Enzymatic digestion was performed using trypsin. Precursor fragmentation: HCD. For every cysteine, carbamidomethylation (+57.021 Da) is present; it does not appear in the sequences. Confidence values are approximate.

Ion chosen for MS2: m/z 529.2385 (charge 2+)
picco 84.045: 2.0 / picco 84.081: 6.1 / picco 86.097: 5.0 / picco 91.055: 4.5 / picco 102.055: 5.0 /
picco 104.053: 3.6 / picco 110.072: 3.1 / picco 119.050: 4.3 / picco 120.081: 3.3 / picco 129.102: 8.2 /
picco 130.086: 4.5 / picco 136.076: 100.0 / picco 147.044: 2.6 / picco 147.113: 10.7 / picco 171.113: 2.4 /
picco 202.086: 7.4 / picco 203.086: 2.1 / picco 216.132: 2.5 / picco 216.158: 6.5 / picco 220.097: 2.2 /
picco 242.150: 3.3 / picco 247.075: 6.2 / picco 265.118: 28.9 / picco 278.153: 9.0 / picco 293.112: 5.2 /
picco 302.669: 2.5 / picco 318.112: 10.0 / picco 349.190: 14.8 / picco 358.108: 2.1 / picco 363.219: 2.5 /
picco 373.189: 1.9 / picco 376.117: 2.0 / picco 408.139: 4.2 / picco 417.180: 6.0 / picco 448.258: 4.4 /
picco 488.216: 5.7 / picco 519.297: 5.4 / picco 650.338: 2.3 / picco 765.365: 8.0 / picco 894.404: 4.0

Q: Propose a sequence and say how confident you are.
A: YEDMAVAMK
P(correct): 99%

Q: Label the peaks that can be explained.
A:
- imm. E-H2O, 84.045
- imm. K-NH3, 84.081
- imm. E, 102.055
- imm. M, 104.053
- y1-H2O, 129.102
- y1-NH3, 130.086
- imm. Y, 136.076
- y1, 147.113
- internal-AV, 171.113
- internal-MA, 203.086
- internal-AVA, 242.150
- internal-DM, 247.075
- a2, 265.118
- y2, 278.153
- b2, 293.112
- internal-DMA, 318.112
- y3, 349.190
- internal-EDM-H2O, 358.108
- internal-MAVA, 373.189
- internal-EDM, 376.117
- b3, 408.139
- internal-DMAV, 417.180
- y4, 448.258
- y5, 519.297
- y6, 650.338
- y7, 765.365
- y8, 894.404

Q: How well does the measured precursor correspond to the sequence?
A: The mass error is +0.4 ppm, as the calculated m/z is 529.2383.

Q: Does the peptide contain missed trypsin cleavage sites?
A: Count: 0.

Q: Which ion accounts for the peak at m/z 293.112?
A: m/z 293.112 is assigned as b2, that is, the first 2 residues (YE), charge 1+.